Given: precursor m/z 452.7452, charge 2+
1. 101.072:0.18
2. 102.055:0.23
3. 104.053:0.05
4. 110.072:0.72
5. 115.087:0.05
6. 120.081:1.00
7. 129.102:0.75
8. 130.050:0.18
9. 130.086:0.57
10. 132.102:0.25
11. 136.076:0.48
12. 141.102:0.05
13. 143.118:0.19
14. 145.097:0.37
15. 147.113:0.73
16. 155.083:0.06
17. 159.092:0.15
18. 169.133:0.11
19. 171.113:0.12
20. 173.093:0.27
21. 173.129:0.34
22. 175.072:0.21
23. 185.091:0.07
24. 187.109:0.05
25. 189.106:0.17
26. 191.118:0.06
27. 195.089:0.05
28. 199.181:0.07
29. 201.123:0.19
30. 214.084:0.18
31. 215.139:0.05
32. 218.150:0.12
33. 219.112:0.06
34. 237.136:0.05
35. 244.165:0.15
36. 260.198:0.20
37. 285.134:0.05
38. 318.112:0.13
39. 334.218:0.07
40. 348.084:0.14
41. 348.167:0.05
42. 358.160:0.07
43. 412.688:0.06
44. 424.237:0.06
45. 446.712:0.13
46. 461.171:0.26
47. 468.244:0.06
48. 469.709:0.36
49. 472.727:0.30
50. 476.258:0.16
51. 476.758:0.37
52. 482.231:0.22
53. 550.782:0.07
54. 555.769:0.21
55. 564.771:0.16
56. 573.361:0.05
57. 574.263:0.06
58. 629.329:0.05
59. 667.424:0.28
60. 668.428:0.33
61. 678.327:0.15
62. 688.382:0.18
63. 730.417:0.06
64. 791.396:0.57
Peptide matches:
  ICDELIAK | almost certain
Monoisotopic mass: 903.4736 Da
Error: +2.5 ppm
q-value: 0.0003
Measured neutral mass: 903.476 Da
Order not shown by the fragments: none
Peak annotations:
y1: 147.113
y2: 218.150
y5: 573.361
y6: 688.382
y7: 791.396
b4: 461.171
y1-H2O: 129.102
y1-NH3: 130.086
y2-NH3: 201.123
a2: 189.106
internal CDE: 348.084
internal DEL: 358.160
imm. E: 102.055

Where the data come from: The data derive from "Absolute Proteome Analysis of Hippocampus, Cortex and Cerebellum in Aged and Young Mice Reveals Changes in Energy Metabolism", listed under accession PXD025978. The material is from Mus musculus. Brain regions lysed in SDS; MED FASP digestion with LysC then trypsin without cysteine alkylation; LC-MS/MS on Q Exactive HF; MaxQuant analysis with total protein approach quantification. Experimental condition: strain: C57BL/10J; extract: SDS lysate, MED FASP LysC and trypsin digest. Digest: trypsin. For these measurements the instrument was Q Exactive HF and fragmentation was done by HCD.